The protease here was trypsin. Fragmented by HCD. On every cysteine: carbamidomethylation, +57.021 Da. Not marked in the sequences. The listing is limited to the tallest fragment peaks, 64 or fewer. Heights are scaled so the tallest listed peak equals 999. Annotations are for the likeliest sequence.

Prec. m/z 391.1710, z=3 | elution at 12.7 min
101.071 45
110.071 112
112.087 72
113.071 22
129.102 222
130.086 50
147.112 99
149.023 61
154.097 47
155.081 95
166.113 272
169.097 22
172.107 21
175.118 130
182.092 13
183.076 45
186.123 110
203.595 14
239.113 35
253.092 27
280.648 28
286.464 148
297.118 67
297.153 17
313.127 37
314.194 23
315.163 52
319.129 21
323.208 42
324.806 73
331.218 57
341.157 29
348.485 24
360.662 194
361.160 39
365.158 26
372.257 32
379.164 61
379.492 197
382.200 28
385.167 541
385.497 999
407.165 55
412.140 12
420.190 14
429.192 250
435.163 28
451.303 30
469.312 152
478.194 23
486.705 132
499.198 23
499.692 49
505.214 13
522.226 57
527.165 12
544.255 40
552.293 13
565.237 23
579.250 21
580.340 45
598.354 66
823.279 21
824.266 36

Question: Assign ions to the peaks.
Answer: y1 +R (175.12); y2 +R (331.22); y2^2+ (166.11); y4^2+ +ND (280.65); y5^2+ +C (360.66); y6^2+ +H (429.19); y6^3+ (286.46); y7^2+ +D (486.71); y7^3+ (324.81); y8^2+ +A (522.23); y8^3+ (348.49); b8^2+ (499.20); y2-NH3 (314.19); y6-H2O^2+ (420.19); y7-NH3^2+ (478.19); b2-H2O (182.09); b2-NH3 (183.08); b3-H2O (297.12); b4-NH3 (435.16); b7-H2O (823.28); b7-NH3 (824.27); b7-H2O^2+ (412.14); a1 (101.07); a2 (172.11); p-H2O^3+ (385.17); p-NH3^3+ (385.50); int DH (253.09); int DHCN (527.17); H immonium (110.07); R-NH3 immonium (112.09)

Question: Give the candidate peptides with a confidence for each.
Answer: {"QADHCNDRR": "very strong, 99%"}